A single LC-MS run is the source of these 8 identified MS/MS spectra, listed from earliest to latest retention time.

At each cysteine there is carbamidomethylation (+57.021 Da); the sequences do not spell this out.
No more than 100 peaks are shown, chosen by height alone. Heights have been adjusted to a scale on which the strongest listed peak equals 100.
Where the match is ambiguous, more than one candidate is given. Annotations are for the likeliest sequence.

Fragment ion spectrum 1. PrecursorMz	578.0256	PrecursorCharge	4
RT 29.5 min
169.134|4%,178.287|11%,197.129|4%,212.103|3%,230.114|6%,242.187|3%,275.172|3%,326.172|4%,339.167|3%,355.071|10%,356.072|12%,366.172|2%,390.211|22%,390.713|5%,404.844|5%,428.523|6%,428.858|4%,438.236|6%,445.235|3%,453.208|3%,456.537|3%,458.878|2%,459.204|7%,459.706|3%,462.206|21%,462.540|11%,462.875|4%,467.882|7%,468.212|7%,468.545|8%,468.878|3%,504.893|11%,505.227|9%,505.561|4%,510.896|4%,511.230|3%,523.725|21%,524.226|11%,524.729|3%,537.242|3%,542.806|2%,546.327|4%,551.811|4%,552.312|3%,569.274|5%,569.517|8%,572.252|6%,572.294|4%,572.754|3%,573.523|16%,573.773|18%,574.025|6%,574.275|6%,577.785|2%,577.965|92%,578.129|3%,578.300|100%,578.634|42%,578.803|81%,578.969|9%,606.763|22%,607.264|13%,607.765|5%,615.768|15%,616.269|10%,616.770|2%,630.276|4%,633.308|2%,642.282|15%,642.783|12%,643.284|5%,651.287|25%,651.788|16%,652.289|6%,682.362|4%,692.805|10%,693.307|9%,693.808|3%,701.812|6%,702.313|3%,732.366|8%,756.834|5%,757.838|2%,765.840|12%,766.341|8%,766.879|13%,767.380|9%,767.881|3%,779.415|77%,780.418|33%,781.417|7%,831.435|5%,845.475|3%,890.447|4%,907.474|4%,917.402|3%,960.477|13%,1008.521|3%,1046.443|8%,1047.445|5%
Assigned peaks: 275.172 [y2 +QK]; 438.236 [y3 +Y]; 569.274 [y4 +M]; 682.362 [y5 +L]; 779.415 [y6 +P]; 390.211 [y6++]; 907.474 [y7 +Q]; 1008.521 [y8 +T]; 366.172 [b6++]; 917.402 [b8 +AD]; 459.204 [b8++]; 1046.443 [b9 +E]; 523.725 [b9++]; 572.252 [b10++ +P]; 615.768 [b11++ +S]; 651.287 [b12++ +A]; 701.812 [b13++ +T]; 468.212 [b13+++]; 765.840 [b14++ +Q]; 510.896 [b14+++]; 890.447 [y7-NH3]; 606.763 [b11-H2O++]; 642.282 [b12-H2O++]; 692.805 [b13-H2O++]; 756.834 [b14-H2O++]; 573.523 [parent-H2O++++]; 573.773 [parent-NH3++++]; 212.103 [int(TQ-H2O)]; 230.114 [int(TQ)]; 633.308 [int(PLMYQ)]; 390.713 [y6++ iso1]; 459.706 [b8++ iso1]; 468.545 [b13+++ iso1]; 468.878 [b13+++ iso2]; 511.230 [b14+++ iso1]; 524.226 [b9++ iso1]; 524.729 [b9++ iso2]; 572.754 [b10++ iso1]; 574.025 [parent-NH3++++ iso1]; 574.275 [parent-NH3++++ iso2]; 607.264 [b11-H2O++ iso1]; 607.765 [b11-H2O++ iso2]; 616.269 [b11++ iso1]; 616.770 [b11++ iso2]; 642.783 [b12-H2O++ iso1]; 643.284 [b12-H2O++ iso2]; 651.788 [b12++ iso1]; 652.289 [b12++ iso2]; 693.307 [b13-H2O++ iso1]; 693.808 [b13-H2O++ iso2]; 702.313 [b13++ iso1]; 766.341 [b14++ iso1]; 780.418 [y6 iso1]; 781.417 [y6 iso2]; 1047.445 [b9 iso1]
Proposed peptides:
  RHGHNEADEPSATQPLMYQK - confident, 99%
PTMs: none | Chemical formula: C97H149N31O33S | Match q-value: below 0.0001 | Neutral mass: 2308.073 Da

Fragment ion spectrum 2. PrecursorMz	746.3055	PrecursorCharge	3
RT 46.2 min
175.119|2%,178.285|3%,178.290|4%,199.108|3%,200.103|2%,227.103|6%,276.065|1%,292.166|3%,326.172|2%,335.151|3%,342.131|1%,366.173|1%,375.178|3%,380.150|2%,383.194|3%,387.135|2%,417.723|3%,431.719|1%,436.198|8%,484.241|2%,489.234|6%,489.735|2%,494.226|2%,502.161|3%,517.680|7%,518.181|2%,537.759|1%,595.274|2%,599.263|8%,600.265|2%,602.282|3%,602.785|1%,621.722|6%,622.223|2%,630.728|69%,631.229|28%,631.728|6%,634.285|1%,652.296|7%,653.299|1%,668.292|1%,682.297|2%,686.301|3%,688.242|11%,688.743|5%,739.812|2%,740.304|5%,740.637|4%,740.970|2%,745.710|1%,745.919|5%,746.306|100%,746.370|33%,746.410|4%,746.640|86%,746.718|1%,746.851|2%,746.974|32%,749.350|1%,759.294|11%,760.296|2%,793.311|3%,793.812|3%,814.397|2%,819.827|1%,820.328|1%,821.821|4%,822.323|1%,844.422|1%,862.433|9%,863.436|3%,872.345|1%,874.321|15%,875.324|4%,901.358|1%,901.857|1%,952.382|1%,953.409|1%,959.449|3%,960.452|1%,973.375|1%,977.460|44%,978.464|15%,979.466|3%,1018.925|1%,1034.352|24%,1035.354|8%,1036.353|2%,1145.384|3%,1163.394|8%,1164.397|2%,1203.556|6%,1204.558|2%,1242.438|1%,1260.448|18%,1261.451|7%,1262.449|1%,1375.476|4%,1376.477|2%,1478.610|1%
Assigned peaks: 175.119 [y1 +R]; 335.151 [y2 +C]; 436.198 [y3 +T]; 599.263 [y4 +Y]; 759.294 [y5 +C]; 380.150 [y5++]; 874.321 [y6 +D]; 1034.352 [y7 +C]; 517.680 [y7++]; 1163.394 [y8 +E]; 1260.448 [y9 +P]; 630.728 [y9++]; 1375.476 [y10 +D]; 688.242 [y10++]; 793.311 [y12++ +PL]; 821.821 [y13++ +G]; 872.345 [y14++ +T]; 973.375 [y16++ +SD]; 292.166 [b2 +YK]; 494.226 [b4 +SD]; 595.274 [b5 +T]; 652.296 [b6 +G]; 749.350 [b7 +P]; 375.178 [b7++]; 862.433 [b8 +L]; 431.719 [b8++]; 977.460 [b9 +D]; 489.234 [b9++]; 537.759 [b10++ +P]; 1203.556 [b11 +E]; 602.282 [b11++]; 682.297 [b12++ +C]; 1478.610 [b13 +D]; 739.812 [b13++]; 819.827 [b14++ +C]; 901.358 [b15++ +Y]; 1145.384 [y8-H2O]; 1242.438 [y9-H2O]; 621.722 [y9-H2O++]; 634.285 [b6-H2O]; 366.173 [b7-H2O++]; 844.422 [b8-H2O]; 959.449 [b9-H2O]; 740.304 [parent-H2O+++]; 746.306 [parent+++]; 199.108 [int(PE-CO)]; 227.103 [int(PE)]; 276.065 [int(CD)]; 326.172 [int(PLD)]; 342.131 [int(DPE)]; 383.194 [int(GPLD)]; 387.135 [int(PEC)]; 502.161 [int(DPEC)]; 489.735 [b9++ iso1]; 518.181 [y7++ iso1]; 600.265 [y4 iso1]; 602.785 [b11++ iso1]; 622.223 [y9-H2O++ iso1]; 631.229 [y9++ iso1]; 631.728 [y9++ iso2]; 653.299 [b6 iso1]; 688.743 [y10++ iso1]; 740.637 [parent-H2O+++ iso1]; 740.970 [parent-H2O+++ iso2]; 746.640 [parent+++ iso1]; 746.974 [parent+++ iso2]; 760.296 [y5 iso1]; 793.812 [y12++ iso1]; 820.328 [b14++ iso1]; 822.323 [y13++ iso1]; 863.436 [b8 iso1]; 875.324 [y6 iso1]; 901.857 [b15++ iso1]; 960.452 [b9-H2O iso1]; 978.464 [b9 iso1]; 979.466 [b9 iso2]; 1035.354 [y7 iso1]; 1036.353 [y7 iso2]; 1164.397 [y8 iso1]; 1204.558 [b11 iso1]; 1261.451 [y9 iso1]; 1262.449 [y9 iso2]; 1376.477 [y10 iso1]
Proposed peptides:
  YKSDTGPLDPECDCYTCR - confident, 99%
PTMs: only the fixed ones | Chemical formula: C91H137N25O35S3 | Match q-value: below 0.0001 | Neutral mass: 2235.895 Da

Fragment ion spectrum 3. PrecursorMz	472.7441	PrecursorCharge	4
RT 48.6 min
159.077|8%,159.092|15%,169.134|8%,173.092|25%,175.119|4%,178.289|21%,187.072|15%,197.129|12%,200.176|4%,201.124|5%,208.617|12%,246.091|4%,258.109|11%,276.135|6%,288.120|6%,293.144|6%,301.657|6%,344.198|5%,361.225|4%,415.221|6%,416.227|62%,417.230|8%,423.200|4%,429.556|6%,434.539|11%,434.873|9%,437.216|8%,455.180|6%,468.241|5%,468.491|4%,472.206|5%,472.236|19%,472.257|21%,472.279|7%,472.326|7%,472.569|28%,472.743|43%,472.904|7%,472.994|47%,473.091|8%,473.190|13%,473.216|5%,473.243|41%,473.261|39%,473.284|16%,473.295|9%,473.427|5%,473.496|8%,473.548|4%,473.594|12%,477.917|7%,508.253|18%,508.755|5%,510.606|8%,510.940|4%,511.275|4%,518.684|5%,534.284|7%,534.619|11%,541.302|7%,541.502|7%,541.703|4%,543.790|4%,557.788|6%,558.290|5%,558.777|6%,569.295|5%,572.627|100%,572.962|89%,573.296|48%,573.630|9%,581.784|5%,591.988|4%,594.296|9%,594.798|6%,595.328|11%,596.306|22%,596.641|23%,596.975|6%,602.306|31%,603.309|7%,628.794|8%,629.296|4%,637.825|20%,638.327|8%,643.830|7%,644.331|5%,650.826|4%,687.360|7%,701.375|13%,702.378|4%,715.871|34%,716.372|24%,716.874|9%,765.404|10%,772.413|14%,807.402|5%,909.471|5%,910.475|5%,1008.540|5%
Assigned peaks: 175.119 [y1 +R]; 416.227 [y4 +PGS]; 208.617 [y4++]; 602.306 [y5 +W]; 301.657 [y5++]; 701.375 [y6 +V]; 772.413 [y7 +A]; 909.471 [y8 +H]; 1008.540 [y9 +V]; 569.295 [y10++ +E]; 637.825 [y11++ +H]; 687.360 [y12++ +V]; 715.871 [y13++ +G]; 765.404 [y14++ +V]; 510.606 [y14+++]; 534.284 [y15+++ +A]; 572.627 [y16+++ +D]; 596.306 [y17+++ +A]; 173.092 [b2 +TA]; 288.120 [b3 +D]; 558.777 [b11++]; 594.296 [b12++ +A]; 643.830 [b13++ +V]; 429.556 [b13+++]; 293.144 [y5-NH3++]; 468.241 [parent-H2O++++]; 468.491 [parent-NH3++++]; 472.743 [parent++++]; 159.077 [int(AD-CO)]; 187.072 [int(AD)]; 258.109 [int(ADA)]; 423.200 [int(GVHE)]; 437.216 [int(EVHA)]; 159.092 [immonium W]; 417.230 [y4 iso1]; 472.994 [parent++++ iso1]; 510.940 [y14+++ iso1]; 511.275 [y14+++ iso2]; 534.619 [y15+++ iso1]; 572.962 [y16+++ iso1]; 573.296 [y16+++ iso2]; 573.630 [y16+++ iso3]; 594.798 [b12++ iso1]; 596.641 [y17+++ iso1]; 596.975 [y17+++ iso2]; 603.309 [y5 iso1]; 638.327 [y11++ iso1]; 644.331 [b13++ iso1]; 702.378 [y6 iso1]; 716.372 [y13++ iso1]; 716.874 [y13++ iso2]; 910.475 [y8 iso1]
Proposed peptides:
  TADAVGVHEVHAVWPGSR - confident, 99%
PTMs: none | Chemical formula: C83H126N26O25 | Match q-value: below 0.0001 | Neutral mass: 1886.947 Da

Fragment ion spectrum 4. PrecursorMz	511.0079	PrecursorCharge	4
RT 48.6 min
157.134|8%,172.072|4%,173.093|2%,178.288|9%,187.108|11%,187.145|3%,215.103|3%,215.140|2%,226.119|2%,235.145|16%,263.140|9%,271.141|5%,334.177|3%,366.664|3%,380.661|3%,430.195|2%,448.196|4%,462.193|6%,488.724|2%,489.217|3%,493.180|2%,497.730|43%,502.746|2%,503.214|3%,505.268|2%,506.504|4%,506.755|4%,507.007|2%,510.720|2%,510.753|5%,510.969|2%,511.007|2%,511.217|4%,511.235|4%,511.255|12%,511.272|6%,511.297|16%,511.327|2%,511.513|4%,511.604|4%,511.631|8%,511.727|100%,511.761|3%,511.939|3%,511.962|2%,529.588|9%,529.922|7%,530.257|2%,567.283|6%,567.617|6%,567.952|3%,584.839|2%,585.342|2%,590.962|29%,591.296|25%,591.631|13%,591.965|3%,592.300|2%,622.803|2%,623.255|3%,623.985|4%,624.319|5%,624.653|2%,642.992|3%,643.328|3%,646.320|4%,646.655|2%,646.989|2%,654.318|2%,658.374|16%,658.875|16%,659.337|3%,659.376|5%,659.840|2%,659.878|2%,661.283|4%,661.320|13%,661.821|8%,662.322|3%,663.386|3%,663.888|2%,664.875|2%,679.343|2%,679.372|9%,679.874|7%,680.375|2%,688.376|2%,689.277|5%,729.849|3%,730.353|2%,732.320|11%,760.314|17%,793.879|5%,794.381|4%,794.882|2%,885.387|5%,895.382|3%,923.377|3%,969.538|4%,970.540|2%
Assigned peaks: 661.320 [y11++]; 729.849 [y12++ +H]; 793.879 [y14++ +GA]; 529.588 [y14+++]; 567.283 [y15+++ +I]; 590.962 [y16+++ +A]; 623.985 [y17+++ +V]; 642.992 [y18+++ +G]; 172.072 [b2 +NG]; 271.141 [b3 +V]; 506.504 [parent-H2O++++]; 506.755 [parent-NH3++++]; 511.007 [parent++++]; 507.007 [parent-NH3++++ iso1]; 529.922 [y14+++ iso1]; 530.257 [y14+++ iso2]; 567.617 [y15+++ iso1]; 567.952 [y15+++ iso2]; 591.296 [y16+++ iso1]; 591.631 [y16+++ iso2]; 591.965 [y16+++ iso3]; 624.319 [y17+++ iso1]; 624.653 [y17+++ iso2]; 643.328 [y18+++ iso1]; 661.821 [y11++ iso1]; 662.322 [y11++ iso2]; 730.353 [y12++ iso1]; 794.381 [y14++ iso1]; 794.882 [y14++ iso2]
Proposed peptides:
  NGVAIGAHPSFPDRENFGR - confident, 99%
PTMs: none | Chemical formula: C89H133N29O27 | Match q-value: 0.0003 | Neutral mass: 2040.002 Da

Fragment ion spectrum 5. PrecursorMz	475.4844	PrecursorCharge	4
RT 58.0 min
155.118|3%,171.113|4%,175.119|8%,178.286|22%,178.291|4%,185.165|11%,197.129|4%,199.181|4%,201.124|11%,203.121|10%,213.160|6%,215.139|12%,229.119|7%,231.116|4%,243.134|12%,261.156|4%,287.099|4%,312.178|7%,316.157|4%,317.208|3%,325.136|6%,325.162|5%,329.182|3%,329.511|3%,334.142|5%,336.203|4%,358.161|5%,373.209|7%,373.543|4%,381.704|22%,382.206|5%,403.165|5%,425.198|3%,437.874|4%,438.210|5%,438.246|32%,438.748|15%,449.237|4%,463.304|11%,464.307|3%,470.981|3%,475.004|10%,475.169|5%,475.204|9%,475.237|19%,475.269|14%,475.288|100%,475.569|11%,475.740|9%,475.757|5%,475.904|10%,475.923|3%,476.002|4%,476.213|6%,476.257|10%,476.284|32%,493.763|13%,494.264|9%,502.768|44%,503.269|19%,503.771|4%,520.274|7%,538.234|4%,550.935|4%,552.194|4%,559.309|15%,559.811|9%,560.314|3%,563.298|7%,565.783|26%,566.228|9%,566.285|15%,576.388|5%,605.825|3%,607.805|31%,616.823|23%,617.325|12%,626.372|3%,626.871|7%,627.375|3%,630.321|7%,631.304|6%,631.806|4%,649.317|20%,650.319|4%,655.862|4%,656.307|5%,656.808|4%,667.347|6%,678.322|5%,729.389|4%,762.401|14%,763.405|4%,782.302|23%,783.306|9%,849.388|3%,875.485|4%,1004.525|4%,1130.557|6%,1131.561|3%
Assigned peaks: 175.119 [y1 +R]; 312.178 [y2 +H]; 449.237 [y3 +H]; 520.274 [y4 +A]; 649.317 [y5 +E]; 325.162 [y5++]; 762.401 [y6 +I]; 381.704 [y6++]; 875.485 [y7 +I]; 438.246 [y7++]; 1004.525 [y8 +E]; 502.768 [y8++]; 559.309 [y9++ +I]; 373.209 [y9+++]; 616.823 [y10++ +D]; 667.347 [y11++ +T]; 231.116 [b2 +VM]; 403.165 [b4 +GD]; 566.228 [b5 +Y]; 782.302 [b7 +TD]; 631.304 [y5-H2O]; 316.157 [y5-H2O++]; 493.763 [y8-H2O++]; 203.121 [a2]; 538.234 [a5]; 470.981 [parent-H2O++++]; 201.124 [int(DI-CO)]; 215.139 [int(IE-CO)]; 229.119 [int(DI)]; 243.134 [int(IE)]; 358.161 [int(DIE)]; 475.204 [int(EAHH)]; 373.543 [y9+++ iso1]; 382.206 [y6++ iso1]; 438.748 [y7++ iso1]; 494.264 [y8-H2O++ iso1]; 503.269 [y8++ iso1]; 503.771 [y8++ iso2]; 559.811 [y9++ iso1]; 560.314 [y9++ iso2]; 617.325 [y10++ iso1]; 650.319 [y5 iso1]; 763.405 [y6 iso1]; 783.306 [b7 iso1]
Proposed peptides:
  VMGDYTDIEIIEAHHR - confident, 99%
PTMs: none | Chemical formula: C82H127N23O27S | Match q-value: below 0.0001 | Neutral mass: 1897.908 Da

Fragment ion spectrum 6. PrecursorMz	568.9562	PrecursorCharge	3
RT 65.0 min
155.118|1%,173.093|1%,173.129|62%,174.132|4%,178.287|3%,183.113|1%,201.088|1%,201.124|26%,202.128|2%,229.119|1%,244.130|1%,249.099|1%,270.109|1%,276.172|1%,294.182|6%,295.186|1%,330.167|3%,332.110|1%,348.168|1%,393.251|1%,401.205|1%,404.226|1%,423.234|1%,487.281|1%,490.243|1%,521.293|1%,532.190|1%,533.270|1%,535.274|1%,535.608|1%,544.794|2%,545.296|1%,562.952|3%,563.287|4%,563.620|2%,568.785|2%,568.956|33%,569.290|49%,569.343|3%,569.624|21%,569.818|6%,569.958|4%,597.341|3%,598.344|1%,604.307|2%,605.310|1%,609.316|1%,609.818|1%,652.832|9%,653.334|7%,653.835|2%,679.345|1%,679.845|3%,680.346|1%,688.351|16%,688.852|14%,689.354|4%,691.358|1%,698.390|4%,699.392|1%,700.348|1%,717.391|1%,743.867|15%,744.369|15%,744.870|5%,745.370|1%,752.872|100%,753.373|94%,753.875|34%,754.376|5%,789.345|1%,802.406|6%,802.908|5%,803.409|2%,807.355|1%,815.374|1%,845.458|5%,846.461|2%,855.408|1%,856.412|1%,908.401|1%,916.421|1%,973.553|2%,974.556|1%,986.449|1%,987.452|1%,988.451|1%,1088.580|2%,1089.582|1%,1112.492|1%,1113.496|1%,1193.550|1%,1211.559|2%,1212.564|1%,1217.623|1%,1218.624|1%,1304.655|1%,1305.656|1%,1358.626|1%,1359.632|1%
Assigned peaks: 294.182 [y2 +FK]; 393.251 [y3 +V]; 597.341 [y5 +GF]; 698.390 [y6 +T]; 845.458 [y7 +F]; 423.234 [y7++]; 973.553 [y8 +K]; 487.281 [y8++]; 1088.580 [y9 +D]; 544.794 [y9++]; 1217.623 [y10 +E]; 609.316 [y10++]; 1304.655 [y11 +S]; 652.832 [y11++]; 688.351 [y12++ +A]; 752.872 [y13++ +E]; 802.406 [y14++ +V]; 535.274 [y14+++]; 201.124 [b2 +TV]; 330.167 [b3 +E]; 401.205 [b4 +A]; 679.345 [y12-H2O++]; 743.867 [y13-H2O++]; 183.113 [b2-H2O]; 173.129 [a2]; 562.952 [parent-H2O+++]; 568.956 [parent+++]; 173.093 [int(EA-CO)]; 201.088 [int(EA)]; 229.119 [int(VE)]; 244.130 [int(DK)]; 332.110 [int(SED)]; 174.132 [a2 iso1]; 202.128 [b2 iso1]; 295.186 [y2 iso1]; 535.608 [y14+++ iso1]; 545.296 [y9++ iso1]; 563.287 [parent-H2O+++ iso1]; 563.620 [parent-H2O+++ iso2]; 569.290 [parent+++ iso1]; 569.624 [parent+++ iso2]; 569.958 [parent+++ iso3]; 598.344 [y5 iso1]; 609.818 [y10++ iso1]; 653.334 [y11++ iso1]; 653.835 [y11++ iso2]; 688.852 [y12++ iso1]; 689.354 [y12++ iso2]; 699.392 [y6 iso1]; 744.369 [y13-H2O++ iso1]; 744.870 [y13-H2O++ iso2]; 745.370 [y13-H2O++ iso3]; 753.373 [y13++ iso1]; 753.875 [y13++ iso2]; 754.376 [y13++ iso3]; 802.908 [y14++ iso1]; 803.409 [y14++ iso2]; 846.461 [y7 iso1]; 974.556 [y8 iso1]; 1089.582 [y9 iso1]; 1218.624 [y10 iso1]; 1305.656 [y11 iso1]
Proposed peptides:
  TVEASEDKFTGFVFK - confident, 99%
PTMs: none | Chemical formula: C79H117N17O25 | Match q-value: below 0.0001 | Neutral mass: 1703.847 Da
Further peaks fit a co-eluting peptide: KFMVGYEMLAETQR, charge 3, m/z 568.28; its peaks: 276.172 [b2]; 404.226 [y3]; 533.270 [y4]; 604.307 [y5]; 717.391 [y6]; 855.408 [b7]; 986.449 [b8]

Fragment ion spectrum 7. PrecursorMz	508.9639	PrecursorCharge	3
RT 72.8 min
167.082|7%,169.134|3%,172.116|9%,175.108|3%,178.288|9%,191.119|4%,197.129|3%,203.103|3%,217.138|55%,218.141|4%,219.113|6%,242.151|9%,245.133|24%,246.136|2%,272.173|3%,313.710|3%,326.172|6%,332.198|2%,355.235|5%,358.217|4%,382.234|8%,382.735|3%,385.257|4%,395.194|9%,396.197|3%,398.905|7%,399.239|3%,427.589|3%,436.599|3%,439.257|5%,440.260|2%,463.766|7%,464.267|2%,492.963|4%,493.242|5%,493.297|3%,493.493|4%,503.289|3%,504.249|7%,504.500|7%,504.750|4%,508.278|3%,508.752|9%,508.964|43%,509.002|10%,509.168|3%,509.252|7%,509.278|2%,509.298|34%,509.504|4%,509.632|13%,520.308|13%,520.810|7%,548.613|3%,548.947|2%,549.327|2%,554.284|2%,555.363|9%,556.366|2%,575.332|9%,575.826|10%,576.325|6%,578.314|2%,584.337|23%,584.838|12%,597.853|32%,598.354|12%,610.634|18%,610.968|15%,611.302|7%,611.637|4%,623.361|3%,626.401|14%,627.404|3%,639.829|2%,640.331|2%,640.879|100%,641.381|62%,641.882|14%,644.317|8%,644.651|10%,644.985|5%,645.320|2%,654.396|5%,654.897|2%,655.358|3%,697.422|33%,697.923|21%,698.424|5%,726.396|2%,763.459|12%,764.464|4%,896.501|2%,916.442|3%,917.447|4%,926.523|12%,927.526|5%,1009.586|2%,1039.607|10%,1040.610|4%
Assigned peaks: 272.173 [y2 +PR]; 385.257 [y3 +L]; 555.363 [y5 +GI]; 626.401 [y6 +A]; 763.459 [y7 +H]; 382.234 [y7++]; 926.523 [y8 +Y]; 463.766 [y8++]; 1039.607 [y9 +L]; 520.308 [y9++]; 584.337 [y10++ +Q]; 640.879 [y11++ +L]; 427.589 [y11+++]; 697.422 [y12++ +L]; 245.133 [b2 +ML]; 358.217 [b3 +L]; 575.826 [y10-NH3++]; 217.138 [a2]; 503.289 [parent-NH3+++]; 508.964 [parent+++]; 242.151 [int(LQ)]; 355.235 [int(LLQ)]; 218.141 [a2 iso1]; 246.136 [b2 iso1]; 382.735 [y7++ iso1]; 464.267 [y8++ iso1]; 520.810 [y9++ iso1]; 556.366 [y5 iso1]; 576.325 [y10-NH3++ iso1]; 584.838 [y10++ iso1]; 627.404 [y6 iso1]; 641.381 [y11++ iso1]; 641.882 [y11++ iso2]; 697.923 [y12++ iso1]; 698.424 [y12++ iso2]; 764.464 [y7 iso1]; 927.526 [y8 iso1]; 1040.610 [y9 iso1]
Proposed peptides:
  MLLQLYHAGILPR - confident, 99%
PTMs: none | Chemical formula: C71H117N19O16S | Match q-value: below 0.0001 | Neutral mass: 1523.870 Da

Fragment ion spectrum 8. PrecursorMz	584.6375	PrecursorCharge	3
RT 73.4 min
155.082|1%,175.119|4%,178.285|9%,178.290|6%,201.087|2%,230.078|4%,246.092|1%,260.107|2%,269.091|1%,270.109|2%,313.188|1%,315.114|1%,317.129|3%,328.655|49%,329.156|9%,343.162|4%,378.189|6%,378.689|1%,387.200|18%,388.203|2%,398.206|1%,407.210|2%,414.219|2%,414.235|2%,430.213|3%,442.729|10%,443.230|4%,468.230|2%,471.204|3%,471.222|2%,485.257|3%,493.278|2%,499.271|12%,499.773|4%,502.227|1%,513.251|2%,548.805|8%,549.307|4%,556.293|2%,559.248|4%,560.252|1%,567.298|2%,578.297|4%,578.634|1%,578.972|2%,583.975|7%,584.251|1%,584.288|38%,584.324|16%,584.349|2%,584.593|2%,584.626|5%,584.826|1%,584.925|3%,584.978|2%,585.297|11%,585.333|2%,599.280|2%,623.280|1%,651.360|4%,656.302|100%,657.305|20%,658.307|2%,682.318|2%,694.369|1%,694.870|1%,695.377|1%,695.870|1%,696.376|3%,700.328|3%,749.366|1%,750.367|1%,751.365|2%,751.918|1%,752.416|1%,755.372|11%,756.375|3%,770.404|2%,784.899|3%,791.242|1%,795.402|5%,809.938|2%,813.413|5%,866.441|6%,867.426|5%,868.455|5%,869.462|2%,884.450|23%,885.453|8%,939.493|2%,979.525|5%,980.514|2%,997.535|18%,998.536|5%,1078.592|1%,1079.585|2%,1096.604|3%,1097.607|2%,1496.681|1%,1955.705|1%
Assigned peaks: 175.119 [y1 +R]; 387.200 [y3 +PD]; 502.227 [y4 +D]; 559.248 [y5 +G]; 656.302 [y6 +P]; 328.655 [y6++]; 755.372 [y7 +V]; 378.189 [y7++]; 868.455 [y8 +I]; 939.493 [y9 +A]; 230.078 [b2 +ND]; 343.162 [b3 +L]; 471.222 [b4 +Q]; 599.280 [b6 +GA]; 700.328 [b7 +T]; 813.413 [b8 +L]; 884.450 [b9 +A]; 997.535 [b10 +I]; 1096.604 [b11 +V]; 696.376 [y14-H2O++]; 682.318 [b7-H2O]; 795.402 [b8-H2O]; 866.441 [b9-H2O]; 867.426 [b9-NH3]; 979.525 [b10-H2O]; 980.514 [b10-NH3]; 1078.592 [b11-H2O]; 1079.585 [b11-NH3]; 155.082 [int(PG)]; 270.109 [int(PGD)]; 329.156 [y6++ iso1]; 378.689 [y7++ iso1]; 388.203 [y3 iso1]; 560.252 [y5 iso1]; 657.305 [y6 iso1]; 658.307 [y6 iso2]; 756.375 [y7 iso1]; 869.462 [y8 iso1]; 885.453 [b9 iso1]; 998.536 [b10 iso1]; 1097.607 [b11 iso1]
Proposed peptides:
  NDLQGATLAIVPGDPDR - confident, 99%
PTMs: none | Chemical formula: C74H122N22O27 | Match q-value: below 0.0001 | Neutral mass: 1750.891 Da

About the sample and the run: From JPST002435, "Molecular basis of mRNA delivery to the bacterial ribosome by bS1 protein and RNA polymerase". Sample from Escherichia coli. Conditions of this sample: fraction: peptide SEC fraction 10. Digestion enzyme: trypsin. Precursors were fragmented using HCD; instrument: Orbitrap Fusion Lumos.